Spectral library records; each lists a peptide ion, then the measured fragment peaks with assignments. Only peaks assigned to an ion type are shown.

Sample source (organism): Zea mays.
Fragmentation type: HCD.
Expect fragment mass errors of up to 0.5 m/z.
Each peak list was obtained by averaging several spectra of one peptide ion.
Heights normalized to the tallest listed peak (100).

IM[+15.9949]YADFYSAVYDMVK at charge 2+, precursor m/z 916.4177
ion at 136.1, 27 immonium Y; ion at 147.1, 15 y1; ion at 244.2, 22 b2-NH3; ion at 246.2, 12 y2; ion at 261.2, 100 b2;
ion at 360.3, 15 y3-NH3; ion at 377.3, 21 y3; ion at 424.3, 39 b3; ion at 492.4, 28 y4; ion at 495.3, 12 b4;
ion at 610.4, 11 b5; ion at 637.4, 15 y5-H2O; ion at 655.4, 57 y5; ion at 656.4, 15 y5 M+1; ion at 754.5, 35 y6;
ion at 755.4, 12 y6 M+1; ion at 825.5, 23 y7; ion at 892.5, 11 a7; ion at 912.6, 58 y8; ion at 913.6, 17 y8 M+1;
ion at 1075.6, 54 y9; ion at 1076.6, 21 y9 M+1; ion at 1159.7, 83 b10-H2O; ion at 1222.7, 38 y10; ion at 1223.7, 19 y10 M+1;
ion at 1337.7, 51 y11; ion at 1338.7, 26 y11 M+1; ion at 1408.7, 38 y12; ion at 1409.7, 16 y12 M+1; ion at 1571.8, 50 y13;
ion at 1572.8, 36 y13 M+1
Confidence: 99%

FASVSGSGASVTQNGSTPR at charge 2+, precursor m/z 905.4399
ion at 175.2, 15 y1; ion at 191.1, 14 a2; ion at 219.2, 36 b2; ion at 272.1, 25 y2; ion at 288.1, 52 b3-H2O;
ion at 306.2, 23 b3; ion at 373.3, 11 y3; ion at 377.2, 14 a4; ion at 387.3, 23 b4-H2O; ion at 517.3, 19 y5;
ion at 631.4, 28 y6; ion at 742.4, 14 y7-NH3; ion at 746.3, 28 b9-H2O; ion at 759.5, 23 y7; ion at 760.6, 11 y7 M+1;
ion at 860.5, 73 y8; ion at 861.4, 26 y8 M+1; ion at 959.6, 27 y9; ion at 960.6, 13 y9 M+1; ion at 1046.6, 60 y10;
ion at 1047.6, 25 y10 M+1; ion at 1117.6, 29 y11; ion at 1118.6, 14 y11 M+1; ion at 1174.6, 67 y12; ion at 1175.5, 19 y12 M+1;
ion at 1261.7, 42 y13; ion at 1262.6, 15 y13 M+1; ion at 1301.6, 15 y14-NH3; ion at 1318.7, 82 y14; ion at 1319.7, 20 y14 M+1;
ion at 1405.7, 100 y15; ion at 1406.9, 43 y15 M+1
Confidence: 99%

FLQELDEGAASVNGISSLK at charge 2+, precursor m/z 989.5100
ion at 147.1, 29 y1; ion at 233.2, 55 a2; ion at 242.2, 28 y2-H2O; ion at 244.2, 23 b2-NH3; ion at 261.2, 39 b2;
ion at 347.2, 19 y3; ion at 371.3, 48 b3-H2O; ion at 389.3, 52 b3; ion at 434.3, 74 y4; ion at 435.4, 27 y4 M+1;
ion at 518.3, 47 b4; ion at 586.4, 20 y6-H2O; ion at 604.4, 47 y6; ion at 718.5, 67 y7; ion at 719.5, 22 y7 M+1;
ion at 817.5, 31 y8; ion at 904.6, 75 y9; ion at 905.6, 40 y9 M+1; ion at 975.6, 78 y10; ion at 976.7, 45 y10 M+1;
ion at 1046.7, 33 y11; ion at 1047.7, 24 y11 M+1; ion at 1103.7, 100 y12; ion at 1104.7, 69 y12 M+1; ion at 1215.7, 19 y13-NH3;
ion at 1232.7, 55 y13; ion at 1233.7, 36 y13 M+1; ion at 1347.8, 83 y14; ion at 1348.8, 72 y14 M+1; ion at 1460.8, 36 y15;
ion at 1461.9, 38 y15 M+1; ion at 1589.9, 27 y16; ion at 1590.9, 26 y16 M+1
Confidence: 99%

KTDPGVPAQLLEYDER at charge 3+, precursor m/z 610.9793
ion at 175.1, 35 y1; ion at 212.2, 11 b2-H2O; ion at 213.2, 11 b2-NH3; ion at 304.2, 93 y2; ion at 348.3, 10 b7++;
ion at 447.8, 12 b9++; ion at 504.4, 21 b10++; ion at 580.4, 17 b6-H2O; ion at 582.3, 53 y4; ion at 583.3, 10 y4 M+1;
ion at 598.4, 99 b6; ion at 599.4, 22 b6 M+1; ion at 711.4, 100 y5; ion at 712.4, 23 y5 M+1; ion at 766.5, 30 b8;
ion at 824.5, 99 y6; ion at 825.5, 29 y6 M+1; ion at 894.6, 55 b9; ion at 895.6, 14 b9 M+1; ion at 937.5, 58 y7;
ion at 938.5, 12 y7 M+1; ion at 1007.6, 28 b10
Confidence: 99%